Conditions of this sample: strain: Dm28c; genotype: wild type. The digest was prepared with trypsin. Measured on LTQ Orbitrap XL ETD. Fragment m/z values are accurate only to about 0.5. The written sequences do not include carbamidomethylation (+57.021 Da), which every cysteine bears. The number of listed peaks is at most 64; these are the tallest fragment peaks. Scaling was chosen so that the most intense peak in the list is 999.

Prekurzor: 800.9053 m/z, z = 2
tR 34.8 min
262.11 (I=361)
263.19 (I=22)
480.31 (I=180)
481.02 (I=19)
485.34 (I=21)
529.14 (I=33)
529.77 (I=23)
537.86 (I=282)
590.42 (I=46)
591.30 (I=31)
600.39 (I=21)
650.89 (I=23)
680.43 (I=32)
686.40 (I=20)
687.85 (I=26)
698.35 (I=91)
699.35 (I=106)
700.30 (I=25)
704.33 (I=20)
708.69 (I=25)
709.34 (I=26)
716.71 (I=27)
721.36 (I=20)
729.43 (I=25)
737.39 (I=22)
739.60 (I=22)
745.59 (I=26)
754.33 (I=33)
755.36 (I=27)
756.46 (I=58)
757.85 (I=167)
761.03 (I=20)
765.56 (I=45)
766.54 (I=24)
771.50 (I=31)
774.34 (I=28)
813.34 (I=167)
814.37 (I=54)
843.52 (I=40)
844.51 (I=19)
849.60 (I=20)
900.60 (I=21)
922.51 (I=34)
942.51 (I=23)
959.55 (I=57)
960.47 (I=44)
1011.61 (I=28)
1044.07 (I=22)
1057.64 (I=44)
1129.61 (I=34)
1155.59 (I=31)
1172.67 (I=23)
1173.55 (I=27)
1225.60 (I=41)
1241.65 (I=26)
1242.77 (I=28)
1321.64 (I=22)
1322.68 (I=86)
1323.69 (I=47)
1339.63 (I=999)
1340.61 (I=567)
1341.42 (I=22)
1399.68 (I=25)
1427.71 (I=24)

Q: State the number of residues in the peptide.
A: 15 residues.

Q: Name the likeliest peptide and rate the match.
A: AIGAVDDVNRVNDSR
Reliability: near certain

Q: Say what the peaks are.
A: 262.11 y2, 480.31 y8^2+, 537.86 y9^2+, 590.42 y5, 680.43 y12^2+, 729.43 y6-17, 765.56 y14^2+, 942.51 y8-17, 959.55 y8, 960.47 y8 13C, 1011.61 b10, 1321.64 b13-18, 1322.68 b13-17, 1323.69 b13-17 13C, 1339.63 b13, 1340.61 b13 13C, 1399.68 y13-17

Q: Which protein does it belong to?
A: 60S ribosomal protein L4 (TCDM_04279, V5BH60), residues 231 to 245.

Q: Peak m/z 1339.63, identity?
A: The m/z 1339.63 peak is b13, meaning the first 13 residues (AIGAVDDVNRVND), charge 1+.

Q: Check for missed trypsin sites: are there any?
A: Missed sites: 1, after R10.